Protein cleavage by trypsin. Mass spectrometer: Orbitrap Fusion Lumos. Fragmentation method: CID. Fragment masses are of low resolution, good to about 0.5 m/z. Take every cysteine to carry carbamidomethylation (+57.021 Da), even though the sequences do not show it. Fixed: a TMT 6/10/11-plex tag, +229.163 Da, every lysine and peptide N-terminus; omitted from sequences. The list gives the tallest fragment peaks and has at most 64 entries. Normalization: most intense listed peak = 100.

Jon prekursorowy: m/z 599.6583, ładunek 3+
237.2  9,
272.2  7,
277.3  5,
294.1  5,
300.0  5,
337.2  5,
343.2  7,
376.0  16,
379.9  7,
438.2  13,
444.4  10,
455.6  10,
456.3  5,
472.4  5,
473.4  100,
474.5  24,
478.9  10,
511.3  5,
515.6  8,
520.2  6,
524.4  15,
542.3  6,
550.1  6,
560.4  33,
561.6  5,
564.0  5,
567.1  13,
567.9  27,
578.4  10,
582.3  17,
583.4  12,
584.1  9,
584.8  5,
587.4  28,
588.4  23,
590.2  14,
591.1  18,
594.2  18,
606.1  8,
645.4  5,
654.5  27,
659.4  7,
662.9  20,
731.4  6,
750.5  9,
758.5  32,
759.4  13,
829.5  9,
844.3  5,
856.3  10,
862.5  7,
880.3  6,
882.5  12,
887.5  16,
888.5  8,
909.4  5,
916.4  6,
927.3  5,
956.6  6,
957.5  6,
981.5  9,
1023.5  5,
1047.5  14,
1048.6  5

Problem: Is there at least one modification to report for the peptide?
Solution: Nope.

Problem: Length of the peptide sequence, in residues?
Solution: Number of residues: 11.

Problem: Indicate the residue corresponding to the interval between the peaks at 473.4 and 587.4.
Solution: It works out to 114.0, which fits asparagine (N) (residue mass 114.0).

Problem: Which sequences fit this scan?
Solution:
  TLNTVECYNPK - 0.99

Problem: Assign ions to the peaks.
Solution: y2 473.4 | y2²⁺ 237.2 | y3 587.4 | y4 750.5 | y4²⁺ 376.0 | y6²⁺ 520.2 | b2 444.4 | b4 659.4 | b5 758.5 | b5²⁺ 379.9 | b6 887.5 | b7 1047.5 | b7²⁺ 524.4 | b8²⁺ 606.1 | b9²⁺ 662.9 | y6-H2O²⁺ 511.3 | y2+i 474.5 | b5+i 759.4 | b6+i 888.5 | b7+i 1048.6